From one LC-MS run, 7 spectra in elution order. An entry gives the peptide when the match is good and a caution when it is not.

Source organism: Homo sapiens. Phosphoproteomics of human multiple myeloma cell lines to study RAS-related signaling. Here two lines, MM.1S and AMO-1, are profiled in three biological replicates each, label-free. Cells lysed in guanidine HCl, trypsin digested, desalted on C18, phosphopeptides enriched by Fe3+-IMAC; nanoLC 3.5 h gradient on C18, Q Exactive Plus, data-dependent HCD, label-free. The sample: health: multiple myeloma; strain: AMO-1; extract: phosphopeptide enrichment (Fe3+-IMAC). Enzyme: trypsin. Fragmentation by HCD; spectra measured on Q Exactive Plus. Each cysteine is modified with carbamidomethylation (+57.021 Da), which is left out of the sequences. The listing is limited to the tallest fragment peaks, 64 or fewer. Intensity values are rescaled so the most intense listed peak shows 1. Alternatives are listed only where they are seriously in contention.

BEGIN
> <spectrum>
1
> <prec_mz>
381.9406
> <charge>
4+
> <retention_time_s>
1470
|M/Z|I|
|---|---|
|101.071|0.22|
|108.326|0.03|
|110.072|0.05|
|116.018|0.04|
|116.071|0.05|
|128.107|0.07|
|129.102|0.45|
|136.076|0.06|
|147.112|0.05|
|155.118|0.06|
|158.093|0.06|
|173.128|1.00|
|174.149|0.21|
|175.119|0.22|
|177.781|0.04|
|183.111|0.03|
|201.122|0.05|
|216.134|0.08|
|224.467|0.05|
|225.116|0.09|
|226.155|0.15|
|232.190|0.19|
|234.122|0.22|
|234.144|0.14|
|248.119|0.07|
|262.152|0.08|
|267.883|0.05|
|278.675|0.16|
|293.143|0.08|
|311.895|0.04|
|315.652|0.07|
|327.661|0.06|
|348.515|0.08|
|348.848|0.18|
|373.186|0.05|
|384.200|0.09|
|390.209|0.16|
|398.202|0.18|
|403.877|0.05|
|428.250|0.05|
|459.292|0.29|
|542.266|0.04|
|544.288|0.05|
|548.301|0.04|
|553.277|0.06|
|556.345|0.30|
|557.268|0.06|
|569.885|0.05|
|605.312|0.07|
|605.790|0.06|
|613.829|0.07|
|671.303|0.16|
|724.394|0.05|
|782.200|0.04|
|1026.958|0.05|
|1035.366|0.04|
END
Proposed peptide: TVNSTRET(+79.97)PPKSK (about even); or TVNS(+79.97)TRETPPKSK (less likely); or TVNST(+79.97)RETPPKSK (less likely)
From protein: Heterochromatin protein 1-binding protein 3 (HP1BP3, Q5SSJ5)
Species: Homo sapiens
Labelled peaks, assuming the first: {"y_1": 147.112, "y_2": 234.144, "y_4": 459.292, "y_5": 556.345, "y_5²⁺": 278.675, "y_10²⁺": 605.790, "b_2": 201.122, "y_1-H2O": 129.102, "y_2-H2O": 216.134, "y_9-H2O²⁺": 553.277, "y_11-H3PO4²⁺": 613.829, "b_2-H2O": 183.111, "a_2": 173.128}

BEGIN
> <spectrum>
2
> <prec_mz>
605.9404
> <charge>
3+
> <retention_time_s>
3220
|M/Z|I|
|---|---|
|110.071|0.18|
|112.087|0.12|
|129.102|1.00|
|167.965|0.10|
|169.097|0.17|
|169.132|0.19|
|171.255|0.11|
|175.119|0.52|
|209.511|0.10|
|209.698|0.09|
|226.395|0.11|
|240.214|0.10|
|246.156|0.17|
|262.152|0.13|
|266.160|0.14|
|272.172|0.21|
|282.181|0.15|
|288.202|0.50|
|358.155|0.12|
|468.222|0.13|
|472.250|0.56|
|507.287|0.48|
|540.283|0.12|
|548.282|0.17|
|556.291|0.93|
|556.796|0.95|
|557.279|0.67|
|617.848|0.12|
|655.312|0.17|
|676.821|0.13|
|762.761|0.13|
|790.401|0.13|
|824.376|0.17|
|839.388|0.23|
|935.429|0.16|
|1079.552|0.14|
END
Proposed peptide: KKEPAITS(+79.97)QNS(+79.97)PEAR (about even); or KKEPAIT(+79.97)SQNS(+79.97)PEAR (less likely)
From protein: Transcription elongation factor A protein 1 (TCEA1, P23193)
Species: Homo sapiens
Labelled peaks, assuming the first: {"y_1": 175.119, "y_2": 246.156, "y_4": 472.250, "b_2²⁺": 129.102, "y_6-H3PO4": 655.312, "internal PAI": 282.181, "R-NH3 immonium": 112.087}

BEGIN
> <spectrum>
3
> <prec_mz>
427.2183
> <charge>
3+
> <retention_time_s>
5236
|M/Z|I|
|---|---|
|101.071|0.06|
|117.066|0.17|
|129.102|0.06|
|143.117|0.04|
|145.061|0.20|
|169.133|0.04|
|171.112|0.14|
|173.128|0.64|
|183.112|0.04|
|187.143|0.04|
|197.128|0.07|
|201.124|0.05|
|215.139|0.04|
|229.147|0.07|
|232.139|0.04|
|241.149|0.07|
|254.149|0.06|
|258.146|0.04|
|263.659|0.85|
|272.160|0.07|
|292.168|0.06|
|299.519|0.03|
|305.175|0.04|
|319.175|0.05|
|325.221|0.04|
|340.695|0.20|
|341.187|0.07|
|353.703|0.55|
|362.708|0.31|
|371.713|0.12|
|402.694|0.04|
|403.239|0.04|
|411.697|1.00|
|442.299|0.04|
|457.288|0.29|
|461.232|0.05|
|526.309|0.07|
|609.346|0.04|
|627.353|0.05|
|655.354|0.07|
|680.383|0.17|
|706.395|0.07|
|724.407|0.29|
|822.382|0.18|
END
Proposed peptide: SGLTVPTS(+79.97)PKGR (almost certain)
Mods: phosphorylation on S8
Calculated mass: 1278.6333 Da
From protein: Programmed cell death protein 4 (PDCD4, Q53EL6)
Species: Homo sapiens
Labelled peaks: {"y_2": 232.139, "y_4": 457.288, "y_4²⁺": 229.147, "y_7": 822.382, "y_7²⁺": 411.697, "y_8²⁺": 461.232, "b_2": 145.061, "b_3": 258.146, "y_5-H3PO4": 526.309, "y_5-H3PO4²⁺": 263.659, "y_6-H3PO4": 627.353, "y_7-H3PO4": 724.407, "y_7-H3PO4²⁺": 362.708, "y_7-H2O²⁺": 402.694, "b_4-H2O": 341.187, "a_2": 117.066, "internal GL-CO": 143.117, "internal VP-CO": 169.133, "internal GL": 171.112, "internal TV-CO": 173.128, "internal TV-H2O": 183.112, "internal LT-CO": 187.143, "internal VP": 197.128, "internal TV": 201.124, "internal LT": 215.139, "internal GLT-H2O": 254.149, "internal GLT": 272.160}

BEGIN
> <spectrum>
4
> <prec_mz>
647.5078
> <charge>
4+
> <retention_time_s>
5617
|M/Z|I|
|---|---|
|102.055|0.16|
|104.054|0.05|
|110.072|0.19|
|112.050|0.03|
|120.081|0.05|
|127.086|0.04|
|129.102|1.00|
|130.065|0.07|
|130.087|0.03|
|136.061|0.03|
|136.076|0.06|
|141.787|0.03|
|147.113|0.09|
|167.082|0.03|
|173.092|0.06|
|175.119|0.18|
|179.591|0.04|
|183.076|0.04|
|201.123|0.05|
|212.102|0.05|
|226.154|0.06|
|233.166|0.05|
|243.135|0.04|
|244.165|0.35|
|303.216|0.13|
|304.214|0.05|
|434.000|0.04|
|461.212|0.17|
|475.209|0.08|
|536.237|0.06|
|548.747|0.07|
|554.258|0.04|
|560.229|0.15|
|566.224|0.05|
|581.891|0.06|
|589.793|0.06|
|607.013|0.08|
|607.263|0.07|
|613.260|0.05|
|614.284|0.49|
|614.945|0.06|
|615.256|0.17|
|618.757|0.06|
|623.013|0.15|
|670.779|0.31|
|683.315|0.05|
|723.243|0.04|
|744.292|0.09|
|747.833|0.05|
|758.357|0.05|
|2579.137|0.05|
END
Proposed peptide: GREGPGEEHFEDM(+15.99)AS(+79.97)DEDMKPK (more likely than not); or GREGPGEEHFEDMAS(+79.97)DEDM(+15.99)KPK (less likely)
From protein: AT-rich interactive domain-containing protein 3A (ARID3A, Q99856)
Species: Homo sapiens
Labelled peaks, assuming the first: {"y_1": 147.113, "y_2": 244.165, "b_6": 554.258, "b_7": 683.315, "b_9²⁺": 475.209, "b_10²⁺": 548.747, "b_11²⁺": 613.260, "b_12²⁺": 670.779, "b_13²⁺": 744.292, "y_1-H2O": 129.102, "y_1-NH3": 130.087, "y_2-H2O": 226.154, "precursor-H3PO4⁴⁺": 623.013, "internal GPG": 212.102, "E immonium": 102.055, "M immonium": 104.054, "H immonium": 110.072, "F immonium": 120.081}

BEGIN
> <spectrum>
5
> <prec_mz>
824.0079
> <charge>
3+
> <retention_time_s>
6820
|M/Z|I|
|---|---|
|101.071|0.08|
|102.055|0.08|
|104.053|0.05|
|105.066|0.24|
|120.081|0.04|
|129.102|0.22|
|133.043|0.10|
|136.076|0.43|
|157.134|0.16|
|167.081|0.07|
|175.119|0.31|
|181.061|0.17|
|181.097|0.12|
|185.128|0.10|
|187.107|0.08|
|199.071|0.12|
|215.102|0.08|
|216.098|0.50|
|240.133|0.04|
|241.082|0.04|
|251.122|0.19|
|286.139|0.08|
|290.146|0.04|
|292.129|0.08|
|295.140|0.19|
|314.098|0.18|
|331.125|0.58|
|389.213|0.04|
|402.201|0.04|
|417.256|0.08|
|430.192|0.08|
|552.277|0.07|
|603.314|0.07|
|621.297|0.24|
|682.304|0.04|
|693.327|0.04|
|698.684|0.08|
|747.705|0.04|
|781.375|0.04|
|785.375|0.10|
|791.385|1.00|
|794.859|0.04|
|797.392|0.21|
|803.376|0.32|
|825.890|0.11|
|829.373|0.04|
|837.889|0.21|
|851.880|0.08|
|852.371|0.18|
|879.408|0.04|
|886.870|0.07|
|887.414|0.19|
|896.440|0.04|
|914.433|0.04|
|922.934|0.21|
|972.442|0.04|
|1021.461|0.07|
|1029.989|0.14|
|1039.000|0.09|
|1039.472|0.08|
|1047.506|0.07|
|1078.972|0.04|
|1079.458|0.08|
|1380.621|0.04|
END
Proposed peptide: SQDVAVS(+79.97)PQQQQCSKS(+79.97)YVDR (highly likely); or SQDVAVS(+79.97)PQQQQCS(+79.97)KSYVDR (less likely)
Mods: phosphorylation on S7 and phosphorylation on S16
Calculated mass: 2469.0033 Da
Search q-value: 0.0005
From protein: Enhancer of mRNA-decapping protein 3 (EDC3, Q96F86)
Species: Homo sapiens
Labelled peaks, assuming the first: {"y_1": 175.119, "y_2": 290.146, "y_3": 389.213, "y_4": 552.277, "y_13²⁺": 852.371, "b_2": 216.098, "b_3": 331.125, "b_4": 430.192, "y_5-H3PO4": 621.297, "y_11-H3PO4": 1380.621, "y_13-H3PO4²⁺": 803.376, "y_14-H3PO4²⁺": 886.870, "y_17-H3PO4²⁺": 1021.461, "y_18-H3PO4²⁺": 1078.972, "b_2-NH3": 199.071, "b_3-NH3": 314.098, "a_4": 402.201, "internal DVA": 286.139, "Q immonium": 101.071, "C(cam) immonium": 133.043, "Y immonium": 136.076}

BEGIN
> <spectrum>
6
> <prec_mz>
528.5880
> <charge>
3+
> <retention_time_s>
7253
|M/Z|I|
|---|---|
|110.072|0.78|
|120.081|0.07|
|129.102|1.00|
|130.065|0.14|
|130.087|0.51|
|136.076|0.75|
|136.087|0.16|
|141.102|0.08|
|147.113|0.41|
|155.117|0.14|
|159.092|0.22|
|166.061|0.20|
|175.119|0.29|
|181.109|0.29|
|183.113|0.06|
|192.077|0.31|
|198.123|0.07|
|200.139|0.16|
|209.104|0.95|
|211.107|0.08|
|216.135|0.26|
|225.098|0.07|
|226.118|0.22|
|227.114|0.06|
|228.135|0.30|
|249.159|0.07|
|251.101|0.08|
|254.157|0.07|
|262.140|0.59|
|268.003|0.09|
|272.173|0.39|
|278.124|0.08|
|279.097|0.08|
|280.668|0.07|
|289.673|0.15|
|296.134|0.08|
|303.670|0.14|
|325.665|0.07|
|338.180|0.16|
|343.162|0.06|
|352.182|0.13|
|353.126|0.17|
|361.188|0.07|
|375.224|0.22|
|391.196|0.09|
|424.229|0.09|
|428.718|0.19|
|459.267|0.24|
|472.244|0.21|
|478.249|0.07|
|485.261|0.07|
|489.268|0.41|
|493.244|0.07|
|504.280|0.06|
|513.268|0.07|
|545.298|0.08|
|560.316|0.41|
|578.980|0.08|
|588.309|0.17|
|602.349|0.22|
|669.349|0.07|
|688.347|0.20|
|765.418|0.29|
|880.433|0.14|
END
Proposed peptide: AHSKS(+79.97)LDYLNLDK (almost certain)
Mods: phosphorylation on S5
Calculated mass: 1582.7392 Da
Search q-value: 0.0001
From protein: Macrophage immunometabolism regulator (MACIR, Q96GV9)
Species: Homo sapiens
Labelled peaks: {"y_1": 147.113, "y_2": 262.140, "y_3": 375.224, "y_4": 489.268, "y_5": 602.349, "y_6": 765.418, "y_7": 880.433, "b_2": 209.104, "b_3": 296.134, "b_4": 424.229, "y_1-H2O": 129.102, "y_1-NH3": 130.087, "y_4-NH3": 472.244, "b_3-H2O": 278.124, "b_6-H3PO4²⁺": 303.670, "b_7-H3PO4²⁺": 361.188, "a_2": 181.109, "internal SK-H2O": 198.123, "internal LN-CO": 200.139, "internal SK": 216.135, "internal HS": 225.098, "internal LN": 228.135, "internal DY-CO": 251.101, "internal DY": 279.097, "internal NLD": 343.162, "internal YLN": 391.196, "internal YLNL": 504.280, "H immonium": 110.072, "Y immonium": 136.076}

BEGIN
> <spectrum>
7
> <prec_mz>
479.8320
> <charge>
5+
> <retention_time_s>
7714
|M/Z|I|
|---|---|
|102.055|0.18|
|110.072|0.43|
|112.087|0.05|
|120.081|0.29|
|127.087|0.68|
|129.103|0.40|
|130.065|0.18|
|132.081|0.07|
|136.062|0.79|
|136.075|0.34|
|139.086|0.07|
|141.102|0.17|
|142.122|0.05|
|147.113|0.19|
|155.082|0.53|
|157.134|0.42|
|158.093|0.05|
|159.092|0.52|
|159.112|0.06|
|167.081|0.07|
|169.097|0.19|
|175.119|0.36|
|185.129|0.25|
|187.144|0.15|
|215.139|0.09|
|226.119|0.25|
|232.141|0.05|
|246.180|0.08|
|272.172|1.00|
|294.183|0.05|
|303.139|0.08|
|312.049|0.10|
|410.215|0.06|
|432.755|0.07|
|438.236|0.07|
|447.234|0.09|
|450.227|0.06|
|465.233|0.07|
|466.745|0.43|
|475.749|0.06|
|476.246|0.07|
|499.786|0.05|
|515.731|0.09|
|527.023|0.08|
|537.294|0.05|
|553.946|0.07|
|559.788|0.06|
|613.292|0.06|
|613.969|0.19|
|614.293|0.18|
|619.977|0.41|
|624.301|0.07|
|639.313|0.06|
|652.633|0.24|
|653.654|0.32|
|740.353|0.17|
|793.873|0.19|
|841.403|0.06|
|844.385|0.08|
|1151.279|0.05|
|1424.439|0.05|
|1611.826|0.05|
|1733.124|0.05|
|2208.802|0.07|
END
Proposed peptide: GPALTPIRDEEWGGHSPRS(+79.97)PR (more likely than not); or GPALTPIRDEEWGGHS(+79.97)PRSPR (less likely)
From protein: Lipolysis-stimulated lipoprotein receptor (LSR, Q86X29)
Species: Homo sapiens
Labelled peaks, assuming the first: {"y_1": 175.119, "y_2": 272.172, "y_9²⁺": 515.731, "y_16³⁺": 652.633, "b_2": 155.082, "b_3": 226.119, "b_6": 537.294, "b_14²⁺": 740.353, "y_1-NH3": 158.093, "y_8-H3PO4²⁺": 438.236, "y_9-H3PO4²⁺": 466.745, "y_10-H3PO4²⁺": 559.788, "y_11-H3PO4²⁺": 624.301, "a_2": 127.087, "internal PA-CO": 141.102, "internal AL-CO": 157.134, "internal PA": 169.097, "internal AL": 185.129, "internal LT-CO": 187.144, "internal LT": 215.139, "E immonium": 102.055, "H immonium": 110.072, "R-NH3 immonium": 112.087, "W immonium": 159.092}